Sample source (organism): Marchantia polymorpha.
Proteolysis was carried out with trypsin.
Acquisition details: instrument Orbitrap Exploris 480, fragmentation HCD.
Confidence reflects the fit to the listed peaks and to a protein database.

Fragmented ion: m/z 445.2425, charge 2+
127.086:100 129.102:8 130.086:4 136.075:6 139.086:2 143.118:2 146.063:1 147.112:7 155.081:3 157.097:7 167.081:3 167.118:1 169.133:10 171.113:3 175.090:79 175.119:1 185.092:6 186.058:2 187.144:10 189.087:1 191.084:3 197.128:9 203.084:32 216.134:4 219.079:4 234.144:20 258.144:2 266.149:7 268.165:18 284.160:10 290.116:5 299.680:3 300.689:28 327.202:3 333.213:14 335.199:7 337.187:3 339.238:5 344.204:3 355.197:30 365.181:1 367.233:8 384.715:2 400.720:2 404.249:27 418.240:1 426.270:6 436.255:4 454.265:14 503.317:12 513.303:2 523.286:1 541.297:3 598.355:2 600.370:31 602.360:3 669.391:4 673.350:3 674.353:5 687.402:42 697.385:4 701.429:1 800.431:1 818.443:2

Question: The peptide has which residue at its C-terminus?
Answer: K, lysine.

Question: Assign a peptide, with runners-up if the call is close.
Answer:
* AMSPVAVSK	firm

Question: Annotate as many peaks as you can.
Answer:
mz,ion
129.102,y1-H2O
130.086,y1-NH3
143.118,internal VA-CO
147.112,y1
157.097,internal SP-CO
167.081,internal SP-H2O
169.133,internal PV-CO
171.113,internal VA
175.090,a2
185.092,internal SP
191.084,internal MS-CO
197.128,internal PV
203.084,b2
216.134,y2-H2O
219.079,internal MS
234.144,y2
258.144,internal AVS
266.149,internal SPV-H2O
268.165,internal PVA
284.160,internal SPV
290.116,b3
300.689,y6++
333.213,y3
335.199,y7-H2O++
344.204,y7++
355.197,internal SPVA
367.233,internal PVAV
400.720,y8-H2O++
404.249,y4
454.265,internal PVAVS
503.317,y5
600.370,y6
669.391,y7-H2O
687.402,y7
800.431,y8-H2O
818.443,y8

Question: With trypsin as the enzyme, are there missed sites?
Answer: There are none.

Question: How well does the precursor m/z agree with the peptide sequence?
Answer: The computed m/z is 445.2442; the error is therefore -3.9 ppm.

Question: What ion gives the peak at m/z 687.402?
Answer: m/z 687.402 is identified as y7, representing the last 7 residues (SPVAVSK), charge 1+.

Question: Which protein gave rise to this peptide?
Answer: Uncharacterized protein (Mp_4g15120, A0AAF6BA33), residues 1129 to 1137 (not unique: other genes encoding it, 1).